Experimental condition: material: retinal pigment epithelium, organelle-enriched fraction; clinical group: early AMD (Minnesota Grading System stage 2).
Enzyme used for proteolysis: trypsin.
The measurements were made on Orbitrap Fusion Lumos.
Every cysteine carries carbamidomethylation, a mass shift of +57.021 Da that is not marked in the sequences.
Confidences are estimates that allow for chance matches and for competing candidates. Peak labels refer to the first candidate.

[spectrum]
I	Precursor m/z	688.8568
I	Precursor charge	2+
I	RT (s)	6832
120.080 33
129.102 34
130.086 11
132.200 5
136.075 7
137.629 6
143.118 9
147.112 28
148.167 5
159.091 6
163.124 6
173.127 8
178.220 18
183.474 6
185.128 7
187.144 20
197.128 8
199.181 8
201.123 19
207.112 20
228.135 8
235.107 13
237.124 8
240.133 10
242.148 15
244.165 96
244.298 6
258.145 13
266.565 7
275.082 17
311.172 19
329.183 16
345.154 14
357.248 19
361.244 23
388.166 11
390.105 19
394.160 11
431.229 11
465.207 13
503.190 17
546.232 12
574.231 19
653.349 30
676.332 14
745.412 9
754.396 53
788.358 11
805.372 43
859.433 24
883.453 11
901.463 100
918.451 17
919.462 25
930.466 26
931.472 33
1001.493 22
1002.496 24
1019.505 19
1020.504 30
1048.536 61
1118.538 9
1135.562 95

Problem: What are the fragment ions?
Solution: 120.080 F immonium, 129.102 y1-H2O, 130.086 y1-NH3, 136.075 Y immonium, 147.112 y1, 240.133 internal GLS-H2O, 242.148 b3, 258.145 internal GLS, 311.172 b4-H2O, 329.183 b4, 361.244 y3, 394.160 internal TYE, 653.349 y5, 754.396 y6, 883.453 y7-H2O, 901.463 y7, 1048.536 y8, 1118.538 y9-NH3, 1135.562 y9

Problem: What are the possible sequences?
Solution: AGLSFFTYETLK
How sure: secure

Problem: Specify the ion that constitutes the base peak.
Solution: The m/z 901.463 peak is y7, meaning the last 7 residues (FTYETLK), charge 1+.

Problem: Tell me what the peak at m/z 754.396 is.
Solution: The signal at m/z 754.396 corresponds to y6, namely the last 6 residues (TYETLK), charge 1+.

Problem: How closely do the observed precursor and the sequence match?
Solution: Calculation gives m/z 688.8585, hence an error of -2.4 ppm.

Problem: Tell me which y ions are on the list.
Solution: y1, y3, y5, y6, y7, y8 and y9.